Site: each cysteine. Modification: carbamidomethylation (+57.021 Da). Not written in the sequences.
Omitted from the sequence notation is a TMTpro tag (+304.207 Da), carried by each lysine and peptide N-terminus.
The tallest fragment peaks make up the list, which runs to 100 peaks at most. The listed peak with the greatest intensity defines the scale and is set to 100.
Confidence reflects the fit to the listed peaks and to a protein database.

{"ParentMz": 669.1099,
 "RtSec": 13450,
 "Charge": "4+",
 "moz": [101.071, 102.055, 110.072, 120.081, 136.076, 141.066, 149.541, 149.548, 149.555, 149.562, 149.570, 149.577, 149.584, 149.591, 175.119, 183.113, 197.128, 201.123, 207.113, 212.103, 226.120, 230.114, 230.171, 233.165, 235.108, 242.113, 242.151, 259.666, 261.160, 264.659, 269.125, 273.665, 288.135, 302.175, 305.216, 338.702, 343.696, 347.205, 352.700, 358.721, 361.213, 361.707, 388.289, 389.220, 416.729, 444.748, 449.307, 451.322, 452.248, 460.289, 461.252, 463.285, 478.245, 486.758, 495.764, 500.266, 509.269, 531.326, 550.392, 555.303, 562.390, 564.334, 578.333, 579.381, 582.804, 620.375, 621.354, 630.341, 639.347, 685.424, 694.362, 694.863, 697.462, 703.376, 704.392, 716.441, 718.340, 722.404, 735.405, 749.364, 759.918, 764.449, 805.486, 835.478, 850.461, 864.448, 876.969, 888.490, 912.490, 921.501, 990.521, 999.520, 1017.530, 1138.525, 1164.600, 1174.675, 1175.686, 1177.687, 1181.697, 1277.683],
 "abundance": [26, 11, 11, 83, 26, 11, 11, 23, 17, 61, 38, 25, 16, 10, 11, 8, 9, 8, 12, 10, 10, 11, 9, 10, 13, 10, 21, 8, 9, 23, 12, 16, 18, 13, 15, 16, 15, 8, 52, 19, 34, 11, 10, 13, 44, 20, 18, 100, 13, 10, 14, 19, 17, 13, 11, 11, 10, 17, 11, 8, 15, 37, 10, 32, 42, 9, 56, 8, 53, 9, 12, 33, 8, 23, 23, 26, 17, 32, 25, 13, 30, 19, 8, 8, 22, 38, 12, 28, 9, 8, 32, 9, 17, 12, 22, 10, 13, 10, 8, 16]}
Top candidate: GTTGTQASFLQLFEGDHQK (99%)
Modified residues: only the fixed ones | Formula: C106[13C]14H187N27[15N]4O37 | Monoisotopic mass: 2672.4055 Da | Mass error: +1.9 ppm | Explained intensity: 51% | Cleavages seen: 15 of 18 | Source protein: Adenylosuccinate lyase (Adsl, P54822) | Species: Mus musculus | Residues the ladder does not order: G1-T2, S8-F9, G15-D16
Peak labels: imm(Q) = 101.071, imm(E) = 102.055, imm(H) = 110.072, imm(F) = 120.081, int(SF-CO) = 207.113, int(TQ-H2O) = 212.103, int(TQ) = 230.114, int(FL-CO) = 233.165, int(SF) = 235.108, int(LQ) = 242.151, int(FL) = 261.160, intact tag = 305.216, y3++ = 358.721, int(FLQ) = 389.220, y5++ = 444.748, y1 = 451.322, b2 = 463.285, y6-H2O++ = 500.266, y6++ = 509.269, b3 = 564.334, y2 = 579.381, y7++ = 582.804, b4 = 621.354, y8-H2O++ = 630.341, y8++ = 639.347, y9-NH3++ = 694.863, y9++ = 703.376, b5-H2O = 704.392, y3 = 716.441, b5 = 722.404, y10++ = 759.918, b6 = 850.461, y12++ = 876.969, y5 = 888.490, y13++ = 912.490, b7 = 921.501, b8-H2O = 990.521, y6-H2O = 999.520, y6 = 1017.530, y7 = 1164.600, y8 = 1277.683

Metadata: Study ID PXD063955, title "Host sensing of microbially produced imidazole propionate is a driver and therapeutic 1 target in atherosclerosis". The sample was taken from Mus musculus. The study tests whether the microbial metabolite imidazole propionate (ImP) drives atherosclerosis through the imidazoline-1 receptor in myeloid cells. Mouse bone marrow-derived macrophages and embryonic fibroblasts were treated in vitro with or without ImP (10 µM), with or without the receptor antagonist AGN192403, for 3 h, then analysed by proteomics and phosphoproteomics. Digestion of the proteins employed trypsin. Spectra from Orbitrap Fusion, fragmentation method HCD.